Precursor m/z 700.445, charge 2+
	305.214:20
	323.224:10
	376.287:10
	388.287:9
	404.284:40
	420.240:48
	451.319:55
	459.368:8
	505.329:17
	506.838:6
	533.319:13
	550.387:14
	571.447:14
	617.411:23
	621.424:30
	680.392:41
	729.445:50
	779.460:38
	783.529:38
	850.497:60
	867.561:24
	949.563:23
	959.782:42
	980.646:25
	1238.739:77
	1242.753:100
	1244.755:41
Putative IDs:
* [+304.2071]-DIFVAVK[+304.2071] [almost certain]
Elemental formula: C54[13C]14H112N10[15N]4O16; Calculated mass: 1398.8732 Da; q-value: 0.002; Species: Homo sapiens
Fragment ions:
850.497  b5
451.319  y1
420.240  b1
680.392  b3
779.460  b4
621.424  y3
980.646  y6
867.561  y5
949.563  b6
305.214  cleaved tag
505.329  a2
550.387  y2
533.319  b2

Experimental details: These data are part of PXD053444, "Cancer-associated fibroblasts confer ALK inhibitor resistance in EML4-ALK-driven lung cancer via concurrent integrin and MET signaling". Sampled organism(s): Homo sapiens. Experimental condition: run type: fraction series; extract: whole proteome (no phospho-enrichment); tmt channels: vehicle (DMSO) or ALK inhibitor (AL1), monoculture or coculture with fibroblasts, 4 replicates each; fraction: 21. Digestion was done with trypsin. Run on Q Exactive.